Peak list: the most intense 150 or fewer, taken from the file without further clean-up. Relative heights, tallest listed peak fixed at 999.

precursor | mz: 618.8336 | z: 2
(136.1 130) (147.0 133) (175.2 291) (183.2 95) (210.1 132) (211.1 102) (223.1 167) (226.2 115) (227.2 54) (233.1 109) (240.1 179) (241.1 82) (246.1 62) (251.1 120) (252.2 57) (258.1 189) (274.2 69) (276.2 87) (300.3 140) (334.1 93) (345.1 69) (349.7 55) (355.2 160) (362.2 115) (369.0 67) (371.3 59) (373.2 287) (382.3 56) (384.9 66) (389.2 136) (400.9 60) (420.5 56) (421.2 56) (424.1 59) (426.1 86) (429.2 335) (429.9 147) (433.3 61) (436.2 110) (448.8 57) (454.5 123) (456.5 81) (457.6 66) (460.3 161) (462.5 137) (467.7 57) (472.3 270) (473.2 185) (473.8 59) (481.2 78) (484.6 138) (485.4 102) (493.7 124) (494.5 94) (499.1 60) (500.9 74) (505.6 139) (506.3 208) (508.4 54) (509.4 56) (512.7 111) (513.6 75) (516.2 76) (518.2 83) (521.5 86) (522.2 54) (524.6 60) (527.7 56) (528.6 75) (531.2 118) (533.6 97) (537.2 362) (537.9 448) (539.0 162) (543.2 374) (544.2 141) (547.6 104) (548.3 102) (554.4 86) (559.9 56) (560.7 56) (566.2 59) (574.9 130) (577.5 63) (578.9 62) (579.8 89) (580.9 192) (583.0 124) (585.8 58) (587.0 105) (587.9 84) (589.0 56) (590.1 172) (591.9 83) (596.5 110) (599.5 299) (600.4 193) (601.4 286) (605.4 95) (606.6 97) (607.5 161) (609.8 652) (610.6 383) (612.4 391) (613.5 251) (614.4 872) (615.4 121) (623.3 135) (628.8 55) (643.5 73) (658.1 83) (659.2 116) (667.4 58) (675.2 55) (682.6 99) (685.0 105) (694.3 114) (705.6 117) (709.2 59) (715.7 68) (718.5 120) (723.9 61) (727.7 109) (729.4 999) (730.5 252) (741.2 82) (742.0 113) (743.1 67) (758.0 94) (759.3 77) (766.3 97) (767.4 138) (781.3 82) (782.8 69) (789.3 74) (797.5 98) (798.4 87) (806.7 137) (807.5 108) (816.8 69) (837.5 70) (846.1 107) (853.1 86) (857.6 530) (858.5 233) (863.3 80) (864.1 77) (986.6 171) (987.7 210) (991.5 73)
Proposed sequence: YSEKDAAVVVR
Probability: 99%
Close rivals: none found
Modifications: none
Elemental formula: C54H89N15O18
Monoisotopic mass: 1235.6510 Da
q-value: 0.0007
Neutral mass: 1235.653 Da
Peak assignments: 175.2 is y1 | 274.2 is y2 | 373.2 is y3 | 472.3 is y4 | 543.2 is y5 | 614.4 is y6 | 729.4 is y7 | 857.6 is y8 | 429.2 is y8++ | 986.6 is y9 | 537.2 is y10++ | 251.1 is b2 | 508.4 is b4 | 623.3 is b5 | 694.3 is b6 | 355.2 is y3-H2O | 233.1 is b2-H2O | 223.1 is a2 | 609.8 is prec-H2O++ | 544.2 is y5 13C | 615.4 is y6 13C | 730.5 is y7 13C | 858.5 is y8 13C

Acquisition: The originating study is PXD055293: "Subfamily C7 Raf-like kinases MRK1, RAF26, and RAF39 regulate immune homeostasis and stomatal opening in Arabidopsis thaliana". The analysed material came from Arabidopsis thaliana. Affinity proteomics to find proteins associated with the calcium-dependent protein kinase CPK28 in Arabidopsis. YFP-tagged CPK28 was immunoprecipitated from complementing transgenic lines and compared with control baits CPK5-YFP, NSL1-YFP and Lti6B-GFP across three independent experimental replicates. Sample conditions: extract: anti-GFP immunoprecipitation. The digestion used trypsin. Tandem mass spectra were obtained on Orbitrap Fusion. Fragments were measured at unit resolution, so match them within 0.5 m/z.